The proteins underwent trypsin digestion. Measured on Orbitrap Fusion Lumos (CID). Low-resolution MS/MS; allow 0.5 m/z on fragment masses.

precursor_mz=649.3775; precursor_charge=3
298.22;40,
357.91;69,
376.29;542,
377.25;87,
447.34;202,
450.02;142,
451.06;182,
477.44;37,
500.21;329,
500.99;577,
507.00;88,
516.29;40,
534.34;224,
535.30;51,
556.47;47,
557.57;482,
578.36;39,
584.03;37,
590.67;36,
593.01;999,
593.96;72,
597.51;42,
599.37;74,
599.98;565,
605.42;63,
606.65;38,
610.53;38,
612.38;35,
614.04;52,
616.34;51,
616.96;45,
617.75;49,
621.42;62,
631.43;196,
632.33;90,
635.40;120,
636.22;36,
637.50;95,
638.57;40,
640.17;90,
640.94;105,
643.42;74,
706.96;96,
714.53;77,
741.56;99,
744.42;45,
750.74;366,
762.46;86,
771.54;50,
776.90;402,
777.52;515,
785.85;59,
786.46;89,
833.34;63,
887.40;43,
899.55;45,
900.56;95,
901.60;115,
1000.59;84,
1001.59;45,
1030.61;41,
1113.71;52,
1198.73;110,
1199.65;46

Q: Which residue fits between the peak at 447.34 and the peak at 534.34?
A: Observed difference: 87.00. Matching residue: serine (S). Residue mass: 87.03.

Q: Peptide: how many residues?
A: 14 residues.

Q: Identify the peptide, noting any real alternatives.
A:
#1 (tmt)-ITDNDVLIALDSAK(tmt) | 0.99

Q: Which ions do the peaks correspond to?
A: 376.29 -> y1 | 377.25 -> y1 M+1 | 447.34 -> y2 | 500.99 -> b7^2 | 516.29 -> y3-H2O | 534.34 -> y3 | 535.30 -> y3 M+1 | 557.57 -> b8^2 | 593.01 -> b9^2 | 631.43 -> y4-H2O | 632.33 -> y4-H2O M+1 | 637.50 -> y10^2 | 706.96 -> b11^2 | 741.56 -> b12-H2O^2 | 744.42 -> y5-H2O | 750.74 -> b12^2 | 762.46 -> y5 | 776.90 -> b13-H2O^2 | 887.40 -> b6 | 1000.59 -> b7 | 1001.59 -> b7 M+1 | 1113.71 -> b8

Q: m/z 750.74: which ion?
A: The ion at m/z 750.74 is b12^2, corresponding to the first 12 residues (ITDNDVLIALDS), charge 2+.

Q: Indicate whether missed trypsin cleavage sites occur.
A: There are none.

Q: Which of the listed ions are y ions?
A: y1, y2, y3, y5 and y10.

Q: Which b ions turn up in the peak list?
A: b6, b7, b8, b9, b11 and b12.